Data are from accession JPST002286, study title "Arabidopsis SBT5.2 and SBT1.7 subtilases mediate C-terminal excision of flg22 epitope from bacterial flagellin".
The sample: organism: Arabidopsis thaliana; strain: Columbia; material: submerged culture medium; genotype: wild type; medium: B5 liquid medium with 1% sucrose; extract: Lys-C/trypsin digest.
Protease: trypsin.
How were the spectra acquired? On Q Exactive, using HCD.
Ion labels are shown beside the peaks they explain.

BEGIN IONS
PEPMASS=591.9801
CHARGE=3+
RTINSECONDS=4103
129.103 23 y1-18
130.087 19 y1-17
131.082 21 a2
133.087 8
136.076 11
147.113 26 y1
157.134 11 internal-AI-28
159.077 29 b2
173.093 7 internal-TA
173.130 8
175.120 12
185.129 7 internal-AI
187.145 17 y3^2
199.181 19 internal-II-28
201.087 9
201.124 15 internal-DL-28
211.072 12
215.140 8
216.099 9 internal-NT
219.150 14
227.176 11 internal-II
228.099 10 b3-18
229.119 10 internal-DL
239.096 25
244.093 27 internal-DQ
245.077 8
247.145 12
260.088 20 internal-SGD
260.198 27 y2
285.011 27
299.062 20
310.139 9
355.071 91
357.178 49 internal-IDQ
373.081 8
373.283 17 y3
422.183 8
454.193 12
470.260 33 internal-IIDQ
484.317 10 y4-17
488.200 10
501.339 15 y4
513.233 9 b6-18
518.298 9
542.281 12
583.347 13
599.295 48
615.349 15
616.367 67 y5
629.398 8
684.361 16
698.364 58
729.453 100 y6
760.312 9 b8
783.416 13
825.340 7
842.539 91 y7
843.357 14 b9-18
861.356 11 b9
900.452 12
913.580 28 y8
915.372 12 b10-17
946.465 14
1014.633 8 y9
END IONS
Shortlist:
- ASSGDLDNTAIIDQILK [near certain, 99%]
Elemental formula: C75H128N20O29 | Mass error: +1.6 ppm | Matched intensity: 59% | Cleavages seen: 10 of 16 | Precursor neutral mass: 1772.918 Da